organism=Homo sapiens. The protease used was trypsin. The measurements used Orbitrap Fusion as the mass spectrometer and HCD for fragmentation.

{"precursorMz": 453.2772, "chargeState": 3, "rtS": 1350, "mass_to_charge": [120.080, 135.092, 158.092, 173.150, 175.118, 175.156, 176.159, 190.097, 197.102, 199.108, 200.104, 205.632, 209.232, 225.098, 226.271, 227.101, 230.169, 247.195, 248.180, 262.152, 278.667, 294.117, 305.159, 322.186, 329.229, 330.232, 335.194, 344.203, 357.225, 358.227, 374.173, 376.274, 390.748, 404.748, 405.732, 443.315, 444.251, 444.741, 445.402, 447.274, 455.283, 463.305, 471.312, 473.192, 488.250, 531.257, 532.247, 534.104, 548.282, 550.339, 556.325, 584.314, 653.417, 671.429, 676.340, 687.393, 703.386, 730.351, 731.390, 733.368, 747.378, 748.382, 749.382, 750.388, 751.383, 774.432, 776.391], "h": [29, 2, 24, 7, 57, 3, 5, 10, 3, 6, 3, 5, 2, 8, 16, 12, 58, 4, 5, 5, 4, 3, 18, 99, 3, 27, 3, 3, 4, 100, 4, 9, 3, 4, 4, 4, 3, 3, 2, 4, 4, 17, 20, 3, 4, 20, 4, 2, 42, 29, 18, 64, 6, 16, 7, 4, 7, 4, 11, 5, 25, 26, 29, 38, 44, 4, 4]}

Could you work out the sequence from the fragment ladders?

Taking the precursor at m/z 453.2772 with its charge of 3+, we get a neutral mass of 1356.810 Da.

Reading from the C-terminal end, the y series starts at water plus a proton (19.018):
y1 376.274: +357.256 = K(+229.16)
y2 463.305: +87.031 = S
y3 550.339: +87.034 = S
y4 687.393: +137.054 = H
y5 774.432: +87.039 = S
From the final y ion to the full peptide (MH+): 583.39 = a gap (residues unknown)

b ions read from the N-terminal end; the starting point is a proton (1.007):
b1 358.227: +357.220 = Q with the terminal +229.16
b2 471.312: +113.085 = L/I
b4 671.429: +200.117 = a gap that could be L/I + S, or T + V

Across the two ladders, b 471.312 to the complement of y 774.432: 113.08 = L/I

The peptide assignment is (+229.16)-QIISHSSK(+229.16), for which the calculated mass is 1356.813 Da. These steps cannot tell L from I.

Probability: 99%
Fragment annotation:
230.17 intact tag
330.23 a1
335.19 y4-H2O 2+
344.20 y4 2+
358.23 b1
376.27 y1
404.75 b5 2+
443.32 a2
447.27 p-H2O 3+
463.31 y2
471.31 b2
550.34 y3
653.42 b4-H2O
671.43 b4
687.39 y4
774.43 y5